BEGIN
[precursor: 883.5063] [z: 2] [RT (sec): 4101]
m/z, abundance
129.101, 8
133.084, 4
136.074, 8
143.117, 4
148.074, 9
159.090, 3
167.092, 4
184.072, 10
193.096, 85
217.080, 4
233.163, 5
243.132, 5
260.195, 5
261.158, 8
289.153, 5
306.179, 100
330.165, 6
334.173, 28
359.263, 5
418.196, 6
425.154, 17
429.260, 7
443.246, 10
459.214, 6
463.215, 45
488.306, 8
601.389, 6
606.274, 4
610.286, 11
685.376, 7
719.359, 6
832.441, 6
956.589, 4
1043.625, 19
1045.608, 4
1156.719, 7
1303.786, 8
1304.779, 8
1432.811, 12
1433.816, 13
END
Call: [+57.0215]-YLEFISEIIIEVLK (prob. 75%)
Measured neutral mass: 1764.998 Da
Peak identities: {"y1-18": 129.10, "imm(Y)": 136.07, "a1": 193.10, "SE internal": 217.08, "FI-28 internal": 233.16, "LE internal": 243.13, "y2": 260.20, "FI internal": 261.16, "a2": 306.18, "ISE internal": 330.17, "b2": 334.17, "y3": 359.26, "ISEI internal": 443.25, "b3": 463.22, "y4": 488.31, "y5": 601.39, "b4": 610.29, "y8": 956.59, "y9": 1043.63, "y10": 1156.72, "y11": 1303.79, "y11 M+1": 1304.78, "y12": 1432.81, "y12 M+1": 1433.82}

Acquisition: Experimental condition: material: liver. Digest: trypsin. MS/MS fragmentation: HCD.